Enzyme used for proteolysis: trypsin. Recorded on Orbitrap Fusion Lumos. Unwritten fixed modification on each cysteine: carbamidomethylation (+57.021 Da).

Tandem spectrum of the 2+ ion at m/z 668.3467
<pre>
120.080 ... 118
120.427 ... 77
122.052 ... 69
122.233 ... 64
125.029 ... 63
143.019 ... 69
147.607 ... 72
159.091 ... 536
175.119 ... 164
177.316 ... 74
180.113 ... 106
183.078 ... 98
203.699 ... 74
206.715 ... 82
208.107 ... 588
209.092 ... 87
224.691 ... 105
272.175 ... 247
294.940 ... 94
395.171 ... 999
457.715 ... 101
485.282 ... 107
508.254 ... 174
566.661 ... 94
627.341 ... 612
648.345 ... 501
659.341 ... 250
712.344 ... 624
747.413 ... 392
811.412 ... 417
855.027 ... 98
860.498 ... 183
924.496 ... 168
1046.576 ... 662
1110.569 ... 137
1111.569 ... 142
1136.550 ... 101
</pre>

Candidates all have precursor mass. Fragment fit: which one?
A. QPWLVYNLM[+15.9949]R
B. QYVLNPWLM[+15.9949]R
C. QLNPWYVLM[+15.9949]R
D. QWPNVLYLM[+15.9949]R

Choice A (QPWLVYNLM[+15.9949]R). Matched b and y ions stand at 5 for A, 1 for B, 1 for C and 2 for D.

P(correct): 0.99
Peak annotations:
m/z 159.091: W immonium
m/z 175.119: y1
m/z 208.107: b2-H2O
m/z 209.092: b2-NH3
m/z 395.171: b3-NH3
m/z 485.282: y4-CH4SO
m/z 508.254: b4-NH3
m/z 648.345: y5-CH4SO
m/z 659.341: precursor-H2O^2+
m/z 712.344: y5
m/z 747.413: y6-CH4SO
m/z 811.412: y6
m/z 860.498: y7-CH4SO
m/z 924.496: y7
m/z 1046.576: y8-CH4SO
m/z 1110.569: y8
m/z 1111.569: y8 iso1